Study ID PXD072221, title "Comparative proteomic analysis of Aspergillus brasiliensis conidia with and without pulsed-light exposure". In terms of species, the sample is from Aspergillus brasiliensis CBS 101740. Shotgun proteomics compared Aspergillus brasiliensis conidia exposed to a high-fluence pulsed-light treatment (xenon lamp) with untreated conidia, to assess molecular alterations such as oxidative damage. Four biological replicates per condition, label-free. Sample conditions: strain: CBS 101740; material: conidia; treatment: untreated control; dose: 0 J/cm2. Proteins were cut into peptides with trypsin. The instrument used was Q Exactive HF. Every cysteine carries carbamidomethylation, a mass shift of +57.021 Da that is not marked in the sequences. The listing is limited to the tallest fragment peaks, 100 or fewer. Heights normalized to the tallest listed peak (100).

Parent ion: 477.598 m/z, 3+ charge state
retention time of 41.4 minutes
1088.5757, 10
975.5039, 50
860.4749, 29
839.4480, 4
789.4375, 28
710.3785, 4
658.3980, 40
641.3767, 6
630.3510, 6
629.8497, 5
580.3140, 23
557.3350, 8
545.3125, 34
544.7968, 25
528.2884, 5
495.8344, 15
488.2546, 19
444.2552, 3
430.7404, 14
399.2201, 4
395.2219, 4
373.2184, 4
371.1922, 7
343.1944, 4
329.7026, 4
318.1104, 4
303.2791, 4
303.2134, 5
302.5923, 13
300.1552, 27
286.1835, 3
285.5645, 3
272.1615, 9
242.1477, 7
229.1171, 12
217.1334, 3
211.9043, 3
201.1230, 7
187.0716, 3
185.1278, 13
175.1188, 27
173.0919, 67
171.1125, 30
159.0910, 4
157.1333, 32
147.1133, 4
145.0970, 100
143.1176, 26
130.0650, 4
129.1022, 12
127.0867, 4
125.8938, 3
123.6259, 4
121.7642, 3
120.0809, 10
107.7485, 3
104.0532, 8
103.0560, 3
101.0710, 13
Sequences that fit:
* TAVALDAMLNQKR	confident
Modified residues: none | Chemical formula: C60H107N19O19S | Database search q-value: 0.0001 | Protein: ATP synthase subunit alpha (ASPBRDRAFT_43049, A0A1L9UJ47) | Position in protein: 133-145 | Order not fixed by the main ion series: T1-A2, N10-Q11
Labelled peaks:
145.0970 a2
173.0919 b2
975.5039 y8
658.3980 y5
545.3125 y4
157.1333 AL-CO internal
171.1125 AV internal
860.4749 y7
789.4375 y6
300.1552 ALD internal
175.1188 y1
143.1176 AV-CO internal
544.7968 y9++
580.3140 y10++
488.2546 y8++
430.7404 y7++
185.1278 AL internal
101.0710 imm Q
229.1171 LD internal
1088.5757 y9
272.1615 b3
104.0532 imm M
371.1922 ALDA internal
201.1230 LD-CO internal
242.1477 AVA internal
630.3510 y11++ isotope
641.3767 y5-NH3
303.2134 y2
528.2884 y4-NH3
629.8497 y11++
318.1104 DAM internal
343.1944 b4
399.2201 VALD internal
395.2219 y6++
329.7026 y5++
187.0716 DA internal
286.1835 y2-NH3